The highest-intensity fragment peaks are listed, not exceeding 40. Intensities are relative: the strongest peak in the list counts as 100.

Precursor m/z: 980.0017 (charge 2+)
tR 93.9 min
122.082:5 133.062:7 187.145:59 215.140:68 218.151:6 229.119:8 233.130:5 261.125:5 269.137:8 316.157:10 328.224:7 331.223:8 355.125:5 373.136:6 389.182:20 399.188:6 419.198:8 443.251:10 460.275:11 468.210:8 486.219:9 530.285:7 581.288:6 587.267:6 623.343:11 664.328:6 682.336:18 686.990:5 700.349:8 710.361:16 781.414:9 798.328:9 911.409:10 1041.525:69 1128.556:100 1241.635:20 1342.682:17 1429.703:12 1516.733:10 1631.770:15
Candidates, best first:
1) TLIDSSTISPYASYELAK (prob. 99%)
Modified residues: none
Formula: C88H139N19O31
Calculated mass: 1957.9884 Da
Matched intensity: 75%
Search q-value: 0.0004
Precursor neutral mass: 1957.989 Da
Residues the ladder does not order: T1-L2, P10-Y11, E15-L16, A17-K18
Fragment annotation:
  187.145 a2
  215.140 b2
  218.151 y2
  229.119 internal ID
  233.130 internal PY-CO
  261.125 internal PY
  328.224 b3
  443.251 b4
  460.275 y4
  530.285 b5
  623.343 y5
  700.349 b7-H2O
  710.361 y6
  781.414 y7
  1041.525 y9
  1128.556 y10
  1241.635 y11
  1342.682 y12
  1429.703 y13
  1516.733 y14
  1631.770 y15

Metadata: Species sampled: Paramecium tetraurelia. The study examines the role of the Spt4-Spt5 elongation complex in germline non-coding transcription during meiosis in Paramecium tetraurelia. Cells expressing 3xFLAG-tagged Spt4mB or Spt5m, and control cells, were harvested at the start of the sexual cycle, and anti-FLAG pull-downs were analysed by mass spectrometry to identify interacting proteins. Conditions of this sample: material: whole-cell extract; time: beginning of sexual cycle (meiosis); medium: WGP medium, then starved; extract: anti-FLAG immunoprecipitate. Enzyme used for proteolysis: trypsin. Instrument = Q Exactive.